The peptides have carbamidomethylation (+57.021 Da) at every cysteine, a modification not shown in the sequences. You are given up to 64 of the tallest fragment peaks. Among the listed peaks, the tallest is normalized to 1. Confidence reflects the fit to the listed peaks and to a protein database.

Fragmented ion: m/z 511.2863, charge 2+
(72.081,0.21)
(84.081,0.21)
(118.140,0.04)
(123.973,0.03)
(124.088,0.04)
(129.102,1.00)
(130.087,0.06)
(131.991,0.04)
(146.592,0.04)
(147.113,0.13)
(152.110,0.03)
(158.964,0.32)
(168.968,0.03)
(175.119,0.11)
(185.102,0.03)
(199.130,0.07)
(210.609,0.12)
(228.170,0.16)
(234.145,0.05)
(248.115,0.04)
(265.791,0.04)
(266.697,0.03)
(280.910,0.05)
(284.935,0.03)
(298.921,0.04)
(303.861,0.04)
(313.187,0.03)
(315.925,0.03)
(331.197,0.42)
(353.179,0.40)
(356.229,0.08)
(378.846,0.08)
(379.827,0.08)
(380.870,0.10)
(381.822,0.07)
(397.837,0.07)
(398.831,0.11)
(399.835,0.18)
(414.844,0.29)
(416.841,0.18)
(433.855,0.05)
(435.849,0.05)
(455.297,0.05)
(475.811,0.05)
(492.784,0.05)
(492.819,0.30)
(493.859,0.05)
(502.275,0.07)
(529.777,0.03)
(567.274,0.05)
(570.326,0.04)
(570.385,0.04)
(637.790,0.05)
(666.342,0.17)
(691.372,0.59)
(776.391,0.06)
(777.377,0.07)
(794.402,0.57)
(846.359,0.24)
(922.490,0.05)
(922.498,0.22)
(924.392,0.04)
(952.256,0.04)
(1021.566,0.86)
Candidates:
1) VKQVVDPSK and a sodium ion in place of a proton (+21.982 Da), position not fixed by the fragments	high, 90%
Observed mass: 1020.558 Da
Assigned peaks:
147.11,y1
234.15,y2
331.20,y3
567.27,y5
666.34,y6
794.40,y7
922.50,y8
228.17,b2
356.23,b3
455.30,b4
691.37,b6
129.10,y1-H2O
130.09,y1-NH3
313.19,y3-H2O
776.39,y7-H2O
777.38,y7-NH3
502.28,parent-H2O²⁺
1021.57,parent
72.08,immonium V
84.08,immonium K-NH3

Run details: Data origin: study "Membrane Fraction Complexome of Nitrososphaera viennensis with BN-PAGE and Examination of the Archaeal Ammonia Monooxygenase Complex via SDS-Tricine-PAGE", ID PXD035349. The analysed material came from Nitrososphaera viennensis EN76. Conditions of this sample: strain: EN76; material: membrane fraction; medium: freshwater medium with ammonium chloride and pyruvate; setting: continuous bioreactor culture; extract: n-dodecyl-beta-D-maltoside solubilised membrane proteins, gel bands. The protease here was trypsin. Spectrometer: Q Exactive HF. Where isotope peaks gave a fragment's charge, it was converted to its singly charged m/z.